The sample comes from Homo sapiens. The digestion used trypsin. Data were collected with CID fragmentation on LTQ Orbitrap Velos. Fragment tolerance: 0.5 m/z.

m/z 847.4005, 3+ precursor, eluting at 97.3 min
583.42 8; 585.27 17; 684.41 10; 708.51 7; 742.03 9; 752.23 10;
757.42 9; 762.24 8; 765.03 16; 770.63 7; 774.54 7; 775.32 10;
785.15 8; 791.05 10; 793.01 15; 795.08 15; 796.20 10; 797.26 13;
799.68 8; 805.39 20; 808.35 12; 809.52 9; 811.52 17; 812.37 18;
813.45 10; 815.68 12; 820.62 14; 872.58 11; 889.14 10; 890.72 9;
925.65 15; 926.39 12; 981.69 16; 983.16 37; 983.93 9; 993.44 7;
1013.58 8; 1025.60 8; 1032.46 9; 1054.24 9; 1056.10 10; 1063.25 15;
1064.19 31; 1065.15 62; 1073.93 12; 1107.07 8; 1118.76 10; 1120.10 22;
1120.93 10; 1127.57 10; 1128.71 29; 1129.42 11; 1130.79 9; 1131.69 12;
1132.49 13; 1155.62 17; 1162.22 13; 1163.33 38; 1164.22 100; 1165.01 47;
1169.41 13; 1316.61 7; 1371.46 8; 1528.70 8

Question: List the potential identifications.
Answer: {"NVAQYNANHPDFPM(+15.99)QIEQLER(+10.01)": 0.99}

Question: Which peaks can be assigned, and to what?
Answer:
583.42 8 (unassigned); 585.27 17 (y(9) 2+); 684.41 10 (y(5)); 708.51 7 (unassigned); 742.03 9 (unassigned); 752.23 10 (unassigned);
757.42 9 (unassigned); 762.24 8 (unassigned); 765.03 16 (y(12) 2+); 770.63 7 (unassigned); 774.54 7 (unassigned); 775.32 10 (unassigned);
785.15 8 (unassigned); 791.05 10 (unassigned); 793.01 15 (unassigned); 795.08 15 (unassigned); 796.20 10 (unassigned); 797.26 13 (y(6));
799.68 8 (unassigned); 805.39 20 (unassigned); 808.35 12 (b(14) 2+); 809.52 9 (unassigned); 811.52 17 (unassigned); 812.37 18 (unassigned);
813.45 10 (unassigned); 815.68 12 (unassigned); 820.62 14 (unassigned); 872.58 11 (b(15) 2+); 889.14 10 (unassigned); 890.72 9 (y(14) 2+);
925.65 15 (unassigned); 926.39 12 (unassigned); 981.69 16 (unassigned); 983.16 37 (y(16) 2+); 983.93 9 (unassigned); 993.44 7 (b(17) 2+);
1013.58 8 (unassigned); 1025.60 8 (unassigned); 1032.46 9 (unassigned); 1054.24 9 (unassigned); 1056.10 10 (unassigned); 1063.25 15 (unassigned);
1064.19 31 (y(17) 2+); 1065.15 62 (unassigned); 1073.93 12 (unassigned); 1107.07 8 (unassigned); 1118.76 10 (unassigned); 1120.10 22 (unassigned);
1120.93 10 (unassigned); 1127.57 10 (unassigned); 1128.71 29 (y(18) 2+); 1129.42 11 (unassigned); 1130.79 9 (unassigned); 1131.69 12 (unassigned);
1132.49 13 (unassigned); 1155.62 17 (unassigned); 1162.22 13 (unassigned); 1163.33 38 (unassigned); 1164.22 100 (y(19) 2+); 1165.01 47 (unassigned);
1169.41 13 (y(9)); 1316.61 7 (y(10)); 1371.46 8 (b(12)); 1528.70 8 (y(12))